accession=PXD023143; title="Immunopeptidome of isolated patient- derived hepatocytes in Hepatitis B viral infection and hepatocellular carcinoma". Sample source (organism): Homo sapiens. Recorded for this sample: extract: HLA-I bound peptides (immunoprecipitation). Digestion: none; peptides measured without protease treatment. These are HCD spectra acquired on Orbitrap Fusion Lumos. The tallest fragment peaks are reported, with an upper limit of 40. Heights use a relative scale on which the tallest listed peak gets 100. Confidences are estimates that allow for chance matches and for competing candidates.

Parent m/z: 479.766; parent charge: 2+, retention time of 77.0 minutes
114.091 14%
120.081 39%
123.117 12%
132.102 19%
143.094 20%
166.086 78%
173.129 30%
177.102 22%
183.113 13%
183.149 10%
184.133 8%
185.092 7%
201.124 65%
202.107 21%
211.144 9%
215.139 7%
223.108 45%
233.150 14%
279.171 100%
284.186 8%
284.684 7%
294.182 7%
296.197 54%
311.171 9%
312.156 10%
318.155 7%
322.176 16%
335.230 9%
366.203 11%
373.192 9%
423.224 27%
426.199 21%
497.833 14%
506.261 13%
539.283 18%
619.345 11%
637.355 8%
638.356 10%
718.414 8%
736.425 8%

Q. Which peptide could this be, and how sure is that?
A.
#1 LPPVETVGF (0.99)

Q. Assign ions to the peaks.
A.
120.08 imm F
166.09 y1
183.15 a2
211.14 b2
223.11 y2
294.18 int. PPV
322.18 y3
423.22 y4
619.35 b6-18
637.36 b6
718.41 b7-18
736.43 b7

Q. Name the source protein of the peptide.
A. U5 small nuclear ribonucleoprotein TSSC4 (TSSC4, Q9Y5U2), residues 296 to 304.

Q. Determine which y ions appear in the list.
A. y1, y2, y3 and y4.

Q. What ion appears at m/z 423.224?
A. For m/z 423.224, the assignment is y4: the last 4 residues (TVGF), charge 1+.

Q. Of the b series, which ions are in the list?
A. b2, b6 and b7.